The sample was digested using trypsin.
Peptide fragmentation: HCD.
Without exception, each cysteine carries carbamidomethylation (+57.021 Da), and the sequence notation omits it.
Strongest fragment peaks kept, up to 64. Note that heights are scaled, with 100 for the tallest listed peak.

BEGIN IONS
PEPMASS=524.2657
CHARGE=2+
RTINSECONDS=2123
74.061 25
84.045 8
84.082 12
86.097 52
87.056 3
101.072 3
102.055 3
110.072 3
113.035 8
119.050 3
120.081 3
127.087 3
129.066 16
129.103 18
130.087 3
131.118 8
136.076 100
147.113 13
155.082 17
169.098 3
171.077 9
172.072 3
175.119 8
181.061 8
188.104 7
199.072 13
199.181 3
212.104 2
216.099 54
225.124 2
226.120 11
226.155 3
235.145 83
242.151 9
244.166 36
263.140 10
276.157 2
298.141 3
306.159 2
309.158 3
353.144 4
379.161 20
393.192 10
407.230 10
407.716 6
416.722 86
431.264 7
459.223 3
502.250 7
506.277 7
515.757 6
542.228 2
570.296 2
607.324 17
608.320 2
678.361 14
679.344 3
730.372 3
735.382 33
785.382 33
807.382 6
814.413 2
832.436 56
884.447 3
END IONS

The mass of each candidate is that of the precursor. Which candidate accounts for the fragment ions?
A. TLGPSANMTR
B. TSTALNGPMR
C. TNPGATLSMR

C

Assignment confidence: 99%
Ion assignments: 416.722 = y8++, 832.436 = y8+, 216.099 = b2+, 86.097 = imm(L/I), 735.382 = y7+, 74.061 = a1+, 607.324 = y5+, 155.082 = PG internal, 129.066 = GA internal, 678.361 = y6+, 199.072 = b2-NH3+, 226.120 = PGA internal, 393.192 = y3+, 175.119 = y1+, 188.104 = a2+, 506.277 = y4+, 515.757 = precursor-NH3++, 407.716 = y8-H2O++, 353.144 = b4-NH3+, 87.056 = imm(N), 101.072 = GA-CO internal, 127.087 = PG-CO internal, 212.104 = NP internal, 306.159 = y2+